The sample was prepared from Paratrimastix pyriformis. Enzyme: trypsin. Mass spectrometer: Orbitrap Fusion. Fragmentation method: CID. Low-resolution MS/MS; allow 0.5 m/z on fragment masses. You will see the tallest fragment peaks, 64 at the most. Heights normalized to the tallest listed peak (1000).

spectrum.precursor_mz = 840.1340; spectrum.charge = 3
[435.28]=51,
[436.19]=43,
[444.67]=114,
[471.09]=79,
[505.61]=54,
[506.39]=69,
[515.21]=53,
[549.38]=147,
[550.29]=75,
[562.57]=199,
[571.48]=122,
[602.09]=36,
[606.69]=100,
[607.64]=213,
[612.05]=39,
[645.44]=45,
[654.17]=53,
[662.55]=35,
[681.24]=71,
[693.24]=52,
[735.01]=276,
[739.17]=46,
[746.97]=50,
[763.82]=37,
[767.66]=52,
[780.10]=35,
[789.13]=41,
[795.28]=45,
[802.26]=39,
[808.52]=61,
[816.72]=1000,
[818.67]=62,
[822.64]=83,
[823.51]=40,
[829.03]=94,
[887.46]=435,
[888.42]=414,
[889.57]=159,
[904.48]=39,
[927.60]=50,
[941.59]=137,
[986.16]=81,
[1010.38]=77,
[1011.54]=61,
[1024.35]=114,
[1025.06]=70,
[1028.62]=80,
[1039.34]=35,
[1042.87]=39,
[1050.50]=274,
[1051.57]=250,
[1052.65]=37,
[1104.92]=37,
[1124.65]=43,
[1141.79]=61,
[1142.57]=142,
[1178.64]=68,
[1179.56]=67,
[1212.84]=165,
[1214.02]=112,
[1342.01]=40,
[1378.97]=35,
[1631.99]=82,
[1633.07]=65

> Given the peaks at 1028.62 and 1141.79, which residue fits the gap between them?
Spacing 113.17 -> leucine or isoleucine (L/I), residue mass 113.08.

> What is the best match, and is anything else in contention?
(tmt)-LNELLESLAQQYPQINFLR
Probability: 99%
Competing matches: -

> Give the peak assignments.
y3 at 435.28, y4 at 549.38, y7 at 887.46, y7^2 at 444.67, y8 at 1050.50, y9 at 1178.64, y10^2 at 654.17, b6 at 941.59, b7 at 1028.62, b8 at 1141.79, b8^2 at 571.48, b9 at 1212.84, b9^2 at 606.69, b11^2 at 735.01, b12 at 1631.99, b12^2 at 816.72, b16^2 at 1042.87, b8-NH3 at 1124.65, b9 iso1 at 1214.02, b12 iso1 at 1633.07

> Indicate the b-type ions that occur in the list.
b6, b7, b8, b9, b11, b12 and b16.

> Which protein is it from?
Epsin (PAPYR_635, A0ABQ8UU48), residues 893 to 911.

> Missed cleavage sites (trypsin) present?
It has none.

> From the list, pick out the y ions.
y3, y4, y7, y8, y9 and y10.